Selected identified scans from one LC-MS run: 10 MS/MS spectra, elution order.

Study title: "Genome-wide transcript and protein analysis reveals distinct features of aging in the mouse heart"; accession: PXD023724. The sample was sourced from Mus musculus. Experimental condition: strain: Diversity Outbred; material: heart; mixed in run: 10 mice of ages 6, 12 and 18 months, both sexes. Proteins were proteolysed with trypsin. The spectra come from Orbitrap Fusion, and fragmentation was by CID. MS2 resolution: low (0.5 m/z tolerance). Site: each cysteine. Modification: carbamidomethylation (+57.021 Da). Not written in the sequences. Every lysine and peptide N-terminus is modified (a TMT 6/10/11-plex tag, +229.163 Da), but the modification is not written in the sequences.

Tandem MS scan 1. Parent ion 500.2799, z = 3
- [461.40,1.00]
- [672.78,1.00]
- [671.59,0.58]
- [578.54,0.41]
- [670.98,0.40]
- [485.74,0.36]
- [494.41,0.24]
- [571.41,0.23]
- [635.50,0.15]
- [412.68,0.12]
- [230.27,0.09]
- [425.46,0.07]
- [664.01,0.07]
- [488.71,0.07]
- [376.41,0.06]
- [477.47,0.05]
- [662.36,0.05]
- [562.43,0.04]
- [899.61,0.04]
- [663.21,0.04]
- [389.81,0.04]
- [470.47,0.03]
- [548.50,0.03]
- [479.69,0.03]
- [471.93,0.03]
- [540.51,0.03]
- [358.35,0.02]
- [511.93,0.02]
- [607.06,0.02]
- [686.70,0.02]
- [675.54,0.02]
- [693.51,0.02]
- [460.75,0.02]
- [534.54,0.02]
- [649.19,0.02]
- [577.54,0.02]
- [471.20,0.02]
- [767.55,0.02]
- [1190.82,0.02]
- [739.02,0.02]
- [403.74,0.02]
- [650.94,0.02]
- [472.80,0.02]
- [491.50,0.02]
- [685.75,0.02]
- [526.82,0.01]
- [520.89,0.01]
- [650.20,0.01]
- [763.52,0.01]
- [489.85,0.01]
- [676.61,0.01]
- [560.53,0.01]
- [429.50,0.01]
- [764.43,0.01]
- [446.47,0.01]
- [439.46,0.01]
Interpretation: GAAQGGLDTTK with a sodium ion in place of a proton (+21.982 Da); the site is not settled, highly likely
Explained peaks: 230.27 y2-H2O^2+, 376.41 y1, 461.40 b8^2+, 471.93 y7^2+, 477.47 y2, 494.41 precursor-H2O^3+, 511.93 b9^2+, 540.51 b4-NH3, 571.41 y9^2+, 578.54 y3, 607.06 y10^2+, 671.59 b6

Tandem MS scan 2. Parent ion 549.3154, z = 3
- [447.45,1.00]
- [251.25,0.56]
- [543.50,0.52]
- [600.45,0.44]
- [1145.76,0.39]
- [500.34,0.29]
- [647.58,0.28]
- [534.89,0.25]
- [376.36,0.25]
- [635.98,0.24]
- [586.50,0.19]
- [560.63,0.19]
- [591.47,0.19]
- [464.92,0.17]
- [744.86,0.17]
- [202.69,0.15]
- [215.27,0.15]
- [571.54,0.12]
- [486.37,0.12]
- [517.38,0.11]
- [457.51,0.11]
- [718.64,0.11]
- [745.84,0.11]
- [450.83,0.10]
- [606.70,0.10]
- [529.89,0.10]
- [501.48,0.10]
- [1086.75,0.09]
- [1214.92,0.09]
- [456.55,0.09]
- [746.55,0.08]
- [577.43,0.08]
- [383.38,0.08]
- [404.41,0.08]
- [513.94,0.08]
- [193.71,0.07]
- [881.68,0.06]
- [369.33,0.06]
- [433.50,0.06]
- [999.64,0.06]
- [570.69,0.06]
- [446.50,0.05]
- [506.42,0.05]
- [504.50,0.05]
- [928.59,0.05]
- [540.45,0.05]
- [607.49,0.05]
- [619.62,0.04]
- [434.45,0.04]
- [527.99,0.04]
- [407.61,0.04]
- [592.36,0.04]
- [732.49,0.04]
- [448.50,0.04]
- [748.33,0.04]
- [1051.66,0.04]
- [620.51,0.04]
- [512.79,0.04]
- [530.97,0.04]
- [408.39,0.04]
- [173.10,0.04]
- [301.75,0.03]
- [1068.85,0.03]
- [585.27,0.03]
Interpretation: RN(deam)TYYASIAK, almost certain
Explained peaks: 193.71 b1^2+, 251.25 b2^2+, 301.75 b3^2+, 376.36 y1, 383.38 b4^2+, 447.45 y2, 448.50 y2 13C, 464.92 b5^2+, 500.34 b6^2+, 513.94 y7-H2O^2+, 534.89 b7-H2O^2+, 560.63 y3, 591.47 b8-H2O^2+, 600.45 b8^2+, 635.98 b9^2+, 647.58 y4, 718.64 y5, 881.68 y6, 928.59 b5, 999.64 b6, 1086.75 b7, 1145.76 y8

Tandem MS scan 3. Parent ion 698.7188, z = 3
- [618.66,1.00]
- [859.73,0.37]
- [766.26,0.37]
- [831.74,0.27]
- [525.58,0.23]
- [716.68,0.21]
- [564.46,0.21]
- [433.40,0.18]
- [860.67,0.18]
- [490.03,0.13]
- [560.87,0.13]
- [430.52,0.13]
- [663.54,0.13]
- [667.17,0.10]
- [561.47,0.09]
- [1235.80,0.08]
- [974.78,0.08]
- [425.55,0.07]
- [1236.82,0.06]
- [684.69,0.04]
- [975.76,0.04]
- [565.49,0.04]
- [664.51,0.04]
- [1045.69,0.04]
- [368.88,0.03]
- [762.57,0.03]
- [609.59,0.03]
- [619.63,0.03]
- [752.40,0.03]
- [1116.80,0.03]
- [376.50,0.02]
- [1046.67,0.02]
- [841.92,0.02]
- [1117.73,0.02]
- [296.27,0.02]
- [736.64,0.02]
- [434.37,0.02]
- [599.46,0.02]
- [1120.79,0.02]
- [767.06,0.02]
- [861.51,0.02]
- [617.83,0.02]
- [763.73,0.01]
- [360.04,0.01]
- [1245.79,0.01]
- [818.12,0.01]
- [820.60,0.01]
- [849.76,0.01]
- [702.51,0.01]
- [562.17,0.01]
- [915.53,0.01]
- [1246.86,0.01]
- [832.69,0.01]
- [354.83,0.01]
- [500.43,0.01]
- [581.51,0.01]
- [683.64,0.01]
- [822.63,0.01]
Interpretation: ANPSHLEAADPVVMGK, almost certain
Explained peaks: 368.88 b5^2+, 376.50 y1, 425.55 b6^2+, 430.52 y6^2+, 433.40 y2, 434.37 y2 13C, 490.03 b7^2+, 525.58 b8^2+, 560.87 b9^2+ or y14^3+, 564.46 y3, 565.49 y3 13C, 609.59 b10-H2O^2+, 618.66 b10^2+, 663.54 y4, 664.51 y4 13C, 667.17 b11^2+, 716.68 b12^2+, 762.57 y5, 763.73 y5 13C, 766.26 b13^2+, 831.74 b14^2+ or y14-H2O^2+, 859.73 y6, 860.67 y6 13C, 974.78 y7, 975.76 y7 13C, 1045.69 y8, 1046.67 y8 13C, 1116.80 y9, 1117.73 y9 13C, 1235.80 b10, 1236.82 b10 13C, 1245.79 y10, 1246.86 y10 13C

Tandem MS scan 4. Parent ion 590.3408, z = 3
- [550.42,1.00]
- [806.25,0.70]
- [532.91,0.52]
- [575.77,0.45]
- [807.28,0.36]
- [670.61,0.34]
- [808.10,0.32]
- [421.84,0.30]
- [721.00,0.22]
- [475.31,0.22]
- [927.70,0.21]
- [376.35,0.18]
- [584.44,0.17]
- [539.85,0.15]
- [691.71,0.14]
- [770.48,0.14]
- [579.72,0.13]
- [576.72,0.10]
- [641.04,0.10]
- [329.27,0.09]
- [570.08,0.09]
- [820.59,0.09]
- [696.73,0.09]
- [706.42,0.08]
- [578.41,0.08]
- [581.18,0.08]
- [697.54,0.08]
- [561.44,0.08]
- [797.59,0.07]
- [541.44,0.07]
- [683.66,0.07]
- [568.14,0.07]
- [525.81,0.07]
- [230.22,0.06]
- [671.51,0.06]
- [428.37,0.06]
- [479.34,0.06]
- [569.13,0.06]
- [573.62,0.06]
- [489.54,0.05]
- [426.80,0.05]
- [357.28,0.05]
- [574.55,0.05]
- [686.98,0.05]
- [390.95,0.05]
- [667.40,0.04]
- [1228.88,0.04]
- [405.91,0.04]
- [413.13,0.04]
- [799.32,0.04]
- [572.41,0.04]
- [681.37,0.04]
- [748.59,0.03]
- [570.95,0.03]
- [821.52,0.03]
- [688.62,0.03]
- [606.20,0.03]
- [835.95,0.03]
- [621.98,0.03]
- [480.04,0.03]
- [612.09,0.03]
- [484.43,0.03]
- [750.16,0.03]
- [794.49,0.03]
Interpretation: VVLEAADETTLK + a sodium ion in place of a proton (+21.982 Da) (site open), highly likely
Explained peaks: 329.27 b1, 376.35 y1, 421.84 y5^2+, 428.37 b2, 479.34 y6^2+, 489.54 y2, 539.85 b8^2+, 550.42 y8^2+, 584.44 precursor-H2O^3+, 641.04 b10^2+, 670.61 b4, 688.62 b11-H2O^2+, 691.71 y4, 721.00 y11^2+, 927.70 b7, 1228.88 y9

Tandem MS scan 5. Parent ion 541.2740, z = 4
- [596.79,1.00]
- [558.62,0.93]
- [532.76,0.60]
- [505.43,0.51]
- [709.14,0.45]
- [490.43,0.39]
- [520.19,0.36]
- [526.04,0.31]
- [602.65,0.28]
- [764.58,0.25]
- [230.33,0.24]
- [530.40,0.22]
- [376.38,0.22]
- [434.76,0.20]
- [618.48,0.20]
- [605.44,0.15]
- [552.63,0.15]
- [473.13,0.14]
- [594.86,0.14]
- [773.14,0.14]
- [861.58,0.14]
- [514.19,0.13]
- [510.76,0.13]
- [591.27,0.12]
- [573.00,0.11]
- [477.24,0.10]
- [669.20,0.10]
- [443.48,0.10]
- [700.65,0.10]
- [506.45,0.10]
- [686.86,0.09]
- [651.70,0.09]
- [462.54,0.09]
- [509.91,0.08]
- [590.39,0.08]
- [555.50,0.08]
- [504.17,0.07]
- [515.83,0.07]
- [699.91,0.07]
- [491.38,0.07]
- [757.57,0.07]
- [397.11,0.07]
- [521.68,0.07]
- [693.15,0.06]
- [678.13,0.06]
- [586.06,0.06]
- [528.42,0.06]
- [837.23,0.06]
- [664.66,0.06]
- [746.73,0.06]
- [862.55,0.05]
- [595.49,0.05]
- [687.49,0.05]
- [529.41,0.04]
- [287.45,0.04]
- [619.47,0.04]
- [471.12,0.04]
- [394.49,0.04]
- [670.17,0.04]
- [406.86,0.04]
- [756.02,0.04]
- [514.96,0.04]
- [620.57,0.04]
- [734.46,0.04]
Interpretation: FQIQDISVETEDNK, carrying a calcium ion in place of two protons (+37.947 Da) at an undetermined site, highly likely
Explained peaks: 376.38 y1, 490.43 y2, 491.38 y2 13C, 505.43 b2, 506.45 b2 13C, 590.39 a3, 594.86 y8^2+, 605.44 y3, 618.48 b3, 619.47 b3 13C, 651.70 y9^2+, 709.14 y10^2+, 734.46 y4, 773.14 y11^2+, 861.58 b5, 862.55 b5 13C

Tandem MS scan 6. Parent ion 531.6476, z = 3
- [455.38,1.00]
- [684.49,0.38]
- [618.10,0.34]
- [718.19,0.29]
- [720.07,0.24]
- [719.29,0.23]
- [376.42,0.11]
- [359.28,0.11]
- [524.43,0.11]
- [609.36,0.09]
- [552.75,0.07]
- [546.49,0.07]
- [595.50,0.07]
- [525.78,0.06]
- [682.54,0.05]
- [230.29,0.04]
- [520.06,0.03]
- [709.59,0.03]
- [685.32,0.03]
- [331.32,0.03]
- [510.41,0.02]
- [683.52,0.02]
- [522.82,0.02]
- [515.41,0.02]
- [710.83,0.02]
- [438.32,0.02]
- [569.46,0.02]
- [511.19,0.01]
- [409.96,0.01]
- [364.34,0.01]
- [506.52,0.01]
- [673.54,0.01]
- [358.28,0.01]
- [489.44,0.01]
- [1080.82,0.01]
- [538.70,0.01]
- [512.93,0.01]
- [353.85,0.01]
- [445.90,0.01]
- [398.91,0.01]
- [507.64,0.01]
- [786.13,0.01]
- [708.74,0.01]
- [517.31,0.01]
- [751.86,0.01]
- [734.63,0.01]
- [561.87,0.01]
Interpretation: EPIDIVEGIK + a sodium ion in place of a proton (+21.982 Da) (site open), highly likely
Explained peaks: 331.32 a1, 359.28 b1, 376.42 y1, 455.38 y6^2+, 524.43 b7^2+, 525.78 precursor-H2O^3+, 546.49 y3, 552.75 b8^2+, 618.10 y9^2+, 684.49 b4, 685.32 b4 13C

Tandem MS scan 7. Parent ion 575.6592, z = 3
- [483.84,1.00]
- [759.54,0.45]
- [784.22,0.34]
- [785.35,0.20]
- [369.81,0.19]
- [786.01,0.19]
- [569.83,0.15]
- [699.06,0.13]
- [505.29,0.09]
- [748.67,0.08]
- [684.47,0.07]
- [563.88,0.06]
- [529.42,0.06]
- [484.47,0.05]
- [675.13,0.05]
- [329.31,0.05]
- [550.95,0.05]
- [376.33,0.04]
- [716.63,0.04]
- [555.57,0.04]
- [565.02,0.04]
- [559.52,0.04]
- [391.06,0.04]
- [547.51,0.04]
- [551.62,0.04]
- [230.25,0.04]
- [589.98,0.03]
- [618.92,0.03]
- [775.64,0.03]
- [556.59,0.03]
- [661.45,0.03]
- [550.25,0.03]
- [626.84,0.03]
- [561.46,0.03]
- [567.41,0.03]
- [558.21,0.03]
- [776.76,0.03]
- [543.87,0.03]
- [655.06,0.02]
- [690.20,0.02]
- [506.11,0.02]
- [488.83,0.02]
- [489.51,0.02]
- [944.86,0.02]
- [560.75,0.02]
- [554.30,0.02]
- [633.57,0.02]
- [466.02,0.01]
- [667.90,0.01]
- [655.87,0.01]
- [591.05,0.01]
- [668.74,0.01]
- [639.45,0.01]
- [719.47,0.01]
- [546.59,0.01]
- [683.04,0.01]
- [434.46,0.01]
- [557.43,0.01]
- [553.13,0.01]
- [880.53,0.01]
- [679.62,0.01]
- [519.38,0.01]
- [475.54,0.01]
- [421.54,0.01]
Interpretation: VSMPDVELNLK and a sodium ion in place of a proton (+21.982 Da), position not fixed by the fragments, highly likely
Explained peaks: 329.31 b1, 376.33 y1, 483.84 y6^2+, 505.29 b7^2+, 529.42 b3-H2O, 547.51 b3, 569.83 precursor-H2O^3+, 589.98 y8^2+, 618.92 b9^2+, 699.06 y10^2+, 716.63 y4, 759.54 b5

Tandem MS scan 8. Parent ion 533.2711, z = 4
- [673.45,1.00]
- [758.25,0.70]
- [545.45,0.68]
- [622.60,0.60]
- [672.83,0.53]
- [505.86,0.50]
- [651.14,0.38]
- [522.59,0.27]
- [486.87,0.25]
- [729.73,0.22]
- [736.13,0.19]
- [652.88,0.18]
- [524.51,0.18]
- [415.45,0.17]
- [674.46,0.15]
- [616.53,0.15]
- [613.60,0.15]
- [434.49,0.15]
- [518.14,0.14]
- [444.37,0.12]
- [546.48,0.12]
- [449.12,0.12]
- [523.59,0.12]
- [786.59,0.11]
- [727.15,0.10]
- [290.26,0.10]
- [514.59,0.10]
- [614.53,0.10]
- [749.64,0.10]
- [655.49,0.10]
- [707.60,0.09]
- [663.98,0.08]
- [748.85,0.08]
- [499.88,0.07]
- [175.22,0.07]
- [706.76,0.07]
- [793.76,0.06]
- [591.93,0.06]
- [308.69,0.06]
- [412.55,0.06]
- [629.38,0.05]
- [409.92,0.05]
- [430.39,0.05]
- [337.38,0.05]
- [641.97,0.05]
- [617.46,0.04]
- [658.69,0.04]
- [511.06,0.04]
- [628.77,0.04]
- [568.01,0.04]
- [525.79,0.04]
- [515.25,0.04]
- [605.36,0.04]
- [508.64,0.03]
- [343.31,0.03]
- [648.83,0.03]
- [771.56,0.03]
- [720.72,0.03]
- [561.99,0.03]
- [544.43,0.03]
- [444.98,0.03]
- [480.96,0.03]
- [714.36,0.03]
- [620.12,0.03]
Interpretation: LSDAGITPLFLTSQEDR with a calcium ion in place of two protons (+37.947 Da); the site is not settled, highly likely
Explained peaks: 175.22 y1, 290.26 y2, 343.31 b1, 430.39 b2, 545.45 b3, 546.48 b3 13C, 616.53 b4, 617.46 b4 13C, 622.60 y10^2+, 655.49 b5-H2O, 672.83 y11^2+, 673.45 b5, 674.46 b5 13C, 729.73 y12^2+, 758.25 y13^2+, 786.59 b6

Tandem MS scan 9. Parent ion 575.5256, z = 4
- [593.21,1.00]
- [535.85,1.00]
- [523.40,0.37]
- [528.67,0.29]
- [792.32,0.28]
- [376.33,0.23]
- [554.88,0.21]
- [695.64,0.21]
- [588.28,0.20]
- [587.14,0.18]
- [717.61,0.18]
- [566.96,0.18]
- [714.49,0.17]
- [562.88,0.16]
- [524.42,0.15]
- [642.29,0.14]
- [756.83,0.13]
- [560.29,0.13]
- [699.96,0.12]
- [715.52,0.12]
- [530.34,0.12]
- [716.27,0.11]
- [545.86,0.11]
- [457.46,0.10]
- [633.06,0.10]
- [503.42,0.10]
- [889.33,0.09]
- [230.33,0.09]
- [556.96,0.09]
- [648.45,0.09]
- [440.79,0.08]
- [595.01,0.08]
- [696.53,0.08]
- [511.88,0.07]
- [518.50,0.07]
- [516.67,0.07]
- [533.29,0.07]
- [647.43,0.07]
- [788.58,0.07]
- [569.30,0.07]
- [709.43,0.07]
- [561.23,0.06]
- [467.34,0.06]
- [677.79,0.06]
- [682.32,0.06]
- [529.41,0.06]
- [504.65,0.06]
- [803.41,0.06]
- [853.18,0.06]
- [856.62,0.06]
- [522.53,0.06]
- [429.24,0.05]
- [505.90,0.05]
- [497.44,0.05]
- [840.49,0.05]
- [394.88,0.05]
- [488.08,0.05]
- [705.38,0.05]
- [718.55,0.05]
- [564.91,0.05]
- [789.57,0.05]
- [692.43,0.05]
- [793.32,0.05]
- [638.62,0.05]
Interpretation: LNMEAINYMAADGDFK + a calcium ion in place of two protons (+37.947 Da) (site open), highly likely
Explained peaks: 376.33 y1, 457.46 b2, 523.40 y2, 524.42 y2 13C, 560.29 a3, 588.28 b3, 638.62 y3, 695.64 y4, 696.53 y4 13C, 699.96 y10^2+, 717.61 b4 or b11-H2O^2+, 756.83 y11^2+, 788.58 b5, 792.32 y12^2+, 856.62 y13^2+, 889.33 b14^2+

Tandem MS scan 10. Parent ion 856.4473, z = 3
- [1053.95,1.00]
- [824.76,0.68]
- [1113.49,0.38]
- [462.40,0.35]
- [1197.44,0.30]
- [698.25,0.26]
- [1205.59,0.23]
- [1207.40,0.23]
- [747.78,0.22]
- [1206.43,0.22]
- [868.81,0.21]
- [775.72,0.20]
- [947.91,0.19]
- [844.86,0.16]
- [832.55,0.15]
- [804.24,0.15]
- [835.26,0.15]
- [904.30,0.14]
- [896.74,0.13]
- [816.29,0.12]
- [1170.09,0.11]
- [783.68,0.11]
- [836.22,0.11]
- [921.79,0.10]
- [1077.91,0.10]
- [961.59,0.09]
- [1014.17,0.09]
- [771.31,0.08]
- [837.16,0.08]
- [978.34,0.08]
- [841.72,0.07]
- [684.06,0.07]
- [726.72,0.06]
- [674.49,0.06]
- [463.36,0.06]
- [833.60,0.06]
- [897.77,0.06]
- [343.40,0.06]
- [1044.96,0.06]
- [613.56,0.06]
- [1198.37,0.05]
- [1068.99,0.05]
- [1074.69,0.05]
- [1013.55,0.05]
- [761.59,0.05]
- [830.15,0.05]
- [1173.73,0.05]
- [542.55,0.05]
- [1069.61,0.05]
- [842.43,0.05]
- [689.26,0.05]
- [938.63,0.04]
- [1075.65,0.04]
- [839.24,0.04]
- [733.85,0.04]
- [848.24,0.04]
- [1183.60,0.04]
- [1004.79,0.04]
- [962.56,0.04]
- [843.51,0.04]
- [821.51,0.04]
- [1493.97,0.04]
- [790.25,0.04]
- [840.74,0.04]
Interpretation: LAQALGLPYSEVIEASPDGTER plus a sodium ion in place of a proton (+21.982 Da), site not determined, highly likely
Explained peaks: 343.40 b1, 462.40 y4, 463.36 y4 13C, 542.55 b3, 613.56 b4, 674.49 y6, 698.25 b11^2+, 726.72 b5, 747.78 b12^2+, 761.59 y7, 783.68 b6, 804.24 b13^2+, 832.55 y8, 833.60 y8 13C, 868.81 b14^2+ or a7, 896.74 b7, 897.77 b7 13C, 904.30 b15^2+, 921.79 y17^2+, 938.63 b16-H2O^2+, 947.91 b16^2+, 961.59 y9, 962.56 y9 13C, 978.34 y18^2+, 1013.55 y19^2+, 1053.95 b18^2+, 1074.69 y10, 1075.65 y10 13C, 1077.91 y20^2+, 1113.49 y21^2+, 1173.73 y11, 1197.44 b21^2+, 1493.97 b12